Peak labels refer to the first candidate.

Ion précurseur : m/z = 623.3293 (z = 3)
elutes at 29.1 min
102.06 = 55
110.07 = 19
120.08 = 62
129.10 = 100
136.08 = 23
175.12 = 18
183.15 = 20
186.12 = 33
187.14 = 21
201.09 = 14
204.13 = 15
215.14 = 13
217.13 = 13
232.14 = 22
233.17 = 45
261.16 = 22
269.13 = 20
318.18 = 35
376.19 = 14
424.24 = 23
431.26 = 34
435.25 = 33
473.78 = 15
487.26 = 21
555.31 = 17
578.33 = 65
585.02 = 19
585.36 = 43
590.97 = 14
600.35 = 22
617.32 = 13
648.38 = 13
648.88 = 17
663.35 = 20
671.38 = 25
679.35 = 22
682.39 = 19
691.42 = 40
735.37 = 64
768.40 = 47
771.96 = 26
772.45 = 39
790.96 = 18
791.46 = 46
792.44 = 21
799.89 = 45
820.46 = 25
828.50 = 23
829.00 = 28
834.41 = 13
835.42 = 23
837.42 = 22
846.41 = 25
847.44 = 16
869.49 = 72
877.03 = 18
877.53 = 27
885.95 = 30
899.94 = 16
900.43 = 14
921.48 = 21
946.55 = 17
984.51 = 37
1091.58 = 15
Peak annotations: 175.12 -> y1 +R, 679.35 -> y5, 792.44 -> y6 +L, 921.48 -> y7 +E, 1091.58 -> y9 +GL, 768.40 -> y13^2, 834.41 -> b8, 217.13 -> y3-17^2, 617.32 -> precursor-18^3, 102.06 -> E immonium, 120.08 -> F immonium
Suggested sequence: FGKPFEAGLELNDKFR (90%)
Elemental formula: C87H130N22O24
Share of listed intensity explained: 17%
Cleavages seen: 7 of 15
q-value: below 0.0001
Neutral mass: 1866.966 Da
Order taken from the database: F1-K3, P4-A7, N12-F15
Further peaks fit a co-eluting peptide: KGQVTPVHVYTSGDEAELFLNGK (4+), giving 186.12 -> b2, 204.13 -> y2, 318.18 -> y3, 431.26 -> y4, 578.33 -> y5, 691.42 -> y6, 820.46 -> y7, 946.55 -> b9

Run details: Sample from Akkermansia muciniphila ATCC BAA-835. Enzyme: trypsin. The measurements used Orbitrap Exploris 480 as the mass spectrometer and HCD for fragmentation.